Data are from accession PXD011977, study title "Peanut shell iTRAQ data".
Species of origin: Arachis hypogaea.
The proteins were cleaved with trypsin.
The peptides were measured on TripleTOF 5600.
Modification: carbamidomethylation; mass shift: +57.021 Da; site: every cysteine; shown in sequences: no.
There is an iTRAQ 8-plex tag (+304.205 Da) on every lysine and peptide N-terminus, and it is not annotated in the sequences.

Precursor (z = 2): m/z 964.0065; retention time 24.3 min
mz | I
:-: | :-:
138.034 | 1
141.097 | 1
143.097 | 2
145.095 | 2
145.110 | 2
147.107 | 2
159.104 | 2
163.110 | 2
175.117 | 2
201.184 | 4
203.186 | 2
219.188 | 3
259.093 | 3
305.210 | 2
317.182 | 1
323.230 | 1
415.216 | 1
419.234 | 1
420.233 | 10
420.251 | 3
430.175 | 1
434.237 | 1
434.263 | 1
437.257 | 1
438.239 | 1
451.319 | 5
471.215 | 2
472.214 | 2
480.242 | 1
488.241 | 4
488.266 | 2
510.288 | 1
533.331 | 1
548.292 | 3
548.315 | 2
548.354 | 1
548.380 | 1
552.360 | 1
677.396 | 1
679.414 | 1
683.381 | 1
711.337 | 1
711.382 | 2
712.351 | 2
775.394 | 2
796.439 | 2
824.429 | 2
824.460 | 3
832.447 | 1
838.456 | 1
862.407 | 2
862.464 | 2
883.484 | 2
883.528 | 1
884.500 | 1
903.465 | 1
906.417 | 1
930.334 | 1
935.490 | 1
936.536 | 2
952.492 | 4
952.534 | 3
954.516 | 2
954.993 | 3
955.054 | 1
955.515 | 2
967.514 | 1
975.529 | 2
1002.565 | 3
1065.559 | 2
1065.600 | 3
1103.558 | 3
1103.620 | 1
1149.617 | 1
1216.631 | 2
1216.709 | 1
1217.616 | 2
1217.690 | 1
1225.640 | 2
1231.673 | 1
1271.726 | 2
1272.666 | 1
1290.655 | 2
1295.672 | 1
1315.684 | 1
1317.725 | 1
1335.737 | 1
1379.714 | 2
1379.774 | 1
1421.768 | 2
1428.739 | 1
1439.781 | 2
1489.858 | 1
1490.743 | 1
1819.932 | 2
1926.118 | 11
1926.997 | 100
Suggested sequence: DQYLQLSSSLPSER (0.99)
Modified residues: only the fixed ones
Calculated monoisotopic mass: 1926.0001 Da
Matched intensity: 55%
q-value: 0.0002
Protein: alpha-glucosidase (Ahy_A04g020647, A0A445DIF6)
Species: Arachis hypogaea
Observed mass: 1925.998 Da
Stretches of unproven order: S8-L10, P11-E13
Peak labels:
* 1926.997 = precursor
* 420.233 = b1
* 488.241 = y4
* 952.492 = b5
* 1103.558 = y10
* 548.292 = b2
* 824.460 = b4
* 954.993 = precursor-H2O(2+)
* 1065.600 = b6
* 975.529 = y9
* 775.394 = y7
* 175.117 = y1
* 862.407 = y8
* 1216.631 = y11
* 305.210 = cleaved tag
* 471.215 = y4-NH3
* 488.266 = y9(2+)
* 1379.714 = y12
* 1439.781 = b10
* 1421.768 = b10-H2O
* 1490.743 = y13-NH3
* 935.490 = b5-NH3